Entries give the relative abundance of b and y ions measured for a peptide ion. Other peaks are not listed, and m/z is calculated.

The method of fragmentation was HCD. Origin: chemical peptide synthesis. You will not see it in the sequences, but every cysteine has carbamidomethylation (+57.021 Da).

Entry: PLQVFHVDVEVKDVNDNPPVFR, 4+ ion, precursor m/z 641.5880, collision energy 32
175.119 23 (y1)
211.144 25 (b2)
259.658 11 (y4^2+)
308.184 32 (y5^2+)
322.187 13 (y2)
339.203 25 (b3)
361.703 20 (b6^2+)
438.271 15 (b4)
468.751 17 (b8^2+)
518.309 75 (y4)
582.806 7 (b10^2+)
612.316 10 (b16^3+)
615.361 100 (y5)
632.340 13 (b11^2+)
650.836 6 (y11^2+)
722.398 11 (b6)
729.404 30 (y6)
753.901 12 (b13^2+)
785.069 10 (y20^3+)
803.435 8 (b14^2+)
814.426 7 (y14^2+)
844.431 16 (y7)
860.457 11 (b15^2+)
871.939 9 (y15^2+)
917.970 11 (b16^2+)
936.494 7 (b8)
958.474 20 (y8)
990.003 9 (y17^2+)
1063.537 11 (y18^2+)
1164.605 9 (b10)
1172.569 12 (y10)

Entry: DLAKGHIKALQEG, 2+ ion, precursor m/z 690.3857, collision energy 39
205.082 6 (y2)
229.118 100 (b2)
300.155 15 (b3)
323.182 7 (y6^2+)
333.140 11 (y3)
432.259 23 (b8^2+)
467.777 30 (b9^2+)
485.272 12 (b5)
524.319 8 (b10^2+)
588.348 6 (b11^2+)
622.331 43 (b6)
645.357 28 (y6)
735.415 38 (b7)
758.441 12 (y7)
863.510 9 (b8)
895.500 5 (y8)
934.547 8 (b9)
952.521 18 (y9)
1047.631 9 (b10)
1080.616 6 (y10)

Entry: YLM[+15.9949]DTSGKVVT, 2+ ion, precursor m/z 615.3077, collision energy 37
120.066 60 (y1)
219.134 57 (y2)
277.155 100 (b2)
424.190 37 (b3)
446.297 11 (y4)
456.710 6 (b8^2+)
503.319 20 (y5)
539.217 19 (b4)
590.351 21 (y6)
640.265 25 (b5)
691.398 17 (y7)
727.297 9 (b6)
806.425 45 (y8)
912.413 29 (b8)
953.461 31 (y9)
1011.482 36 (b9)
1066.545 5 (y10)

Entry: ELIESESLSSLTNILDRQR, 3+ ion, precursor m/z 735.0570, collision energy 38
175.119 62 (y1)
243.134 63 (b2)
303.178 20 (y2)
459.279 42 (y3)
651.860 39 (y11^2+)
708.402 23 (y12^2+)
751.918 57 (y13^2+)
816.439 29 (y14^2+)
859.955 87 (y15^2+)
914.517 11 (y7)
924.477 100 (y16^2+)
981.019 37 (y17^2+)

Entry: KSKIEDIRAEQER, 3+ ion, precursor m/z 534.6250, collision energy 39
175.119 13 (y1)
216.134 9 (b2)
304.162 1 (y2)
344.229 1 (b3)
394.704 2 (y6^2+)
432.220 5 (y3)
451.246 100 (y7^2+)
457.313 1 (b4)
508.760 5 (y8^2+)
561.263 2 (y4)
573.281 9 (y9^2+)
585.828 1 (b10^2+)
586.356 1 (b5)
629.823 16 (y10^2+)
632.300 8 (y5)
649.857 1 (b11^2+)
693.870 16 (y11^2+)
701.383 4 (b6)
714.378 1 (b12^2+)
737.386 42 (y12^2+)
901.485 1 (y7)
1145.555 1 (y9)

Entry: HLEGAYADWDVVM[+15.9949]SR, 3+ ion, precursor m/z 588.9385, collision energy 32
175.119 21 (y1)
251.150 19 (b2)
254.629 4 (b5^2+)
254.631 4 (y4^2+)
262.151 9 (y2)
304.165 4 (y5^2+)
336.161 1 (b6^2+)
371.680 3 (b7^2+)
380.193 5 (b3)
437.214 4 (b4)
454.718 2 (y7^2+)
508.251 100 (b5)
508.255 100 (y4)
607.323 38 (y5)
629.280 2 (b11^2+)
629.282 2 (y10^2+)
671.315 37 (b6)
722.350 51 (y6)
742.352 21 (b7)
857.379 60 (b8)
908.429 9 (y7)
1023.456 7 (y8)
1043.458 4 (b9)
1158.485 15 (b10)
1257.553 2 (b11)
1257.557 2 (y10)